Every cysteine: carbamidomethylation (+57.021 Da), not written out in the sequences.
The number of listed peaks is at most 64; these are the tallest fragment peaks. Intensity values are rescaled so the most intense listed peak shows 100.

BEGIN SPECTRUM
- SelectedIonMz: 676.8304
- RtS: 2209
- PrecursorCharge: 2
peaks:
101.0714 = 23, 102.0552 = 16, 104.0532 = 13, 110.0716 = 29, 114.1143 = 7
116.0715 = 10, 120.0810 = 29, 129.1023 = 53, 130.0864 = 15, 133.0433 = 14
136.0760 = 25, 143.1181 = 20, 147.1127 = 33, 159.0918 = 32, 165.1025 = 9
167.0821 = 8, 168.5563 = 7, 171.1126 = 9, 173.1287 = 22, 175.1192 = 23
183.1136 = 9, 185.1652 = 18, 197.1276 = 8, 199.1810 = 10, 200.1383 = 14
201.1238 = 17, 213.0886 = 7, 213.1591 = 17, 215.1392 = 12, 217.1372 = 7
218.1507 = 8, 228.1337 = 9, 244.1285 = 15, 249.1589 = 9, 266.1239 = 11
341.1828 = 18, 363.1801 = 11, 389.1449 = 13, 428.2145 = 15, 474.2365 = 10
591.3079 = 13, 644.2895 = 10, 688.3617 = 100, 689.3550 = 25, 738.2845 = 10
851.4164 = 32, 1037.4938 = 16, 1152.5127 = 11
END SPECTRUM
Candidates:
1. LSDWYPSLSER [almost certain, 99%]
Modified residues: none
Elemental formula: C61H89N15O20
Calculated mass: 1351.6408 Da
Mass error: +4.0 ppm
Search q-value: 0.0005
Protein: N-acetylmuramoyl-L-alanine amidase (ANACAC_01230, B0MCD8)
Location: 335-345
Measured neutral mass: 1351.646 Da
Marked peaks: 175.12 is y1+ | 591.31 is y5+ | 688.36 is y6+ | 851.42 is y7+ | 1037.49 is y8+ | 1152.51 is y9+ | 201.12 is b2+ | 183.11 is b2-H2O+ | 173.13 is a2+ | 389.14 is int(SDW) | 102.06 is immonium E | 136.08 is immonium Y | 159.09 is immonium W

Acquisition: The study covers Anaerostipes caccae and Pseudoramibacter alactolyticus. Experimental condition: material: cells; time: mid-exponential phase. Proteins were cut into peptides with trypsin. Data were collected with HCD fragmentation on Q Exactive.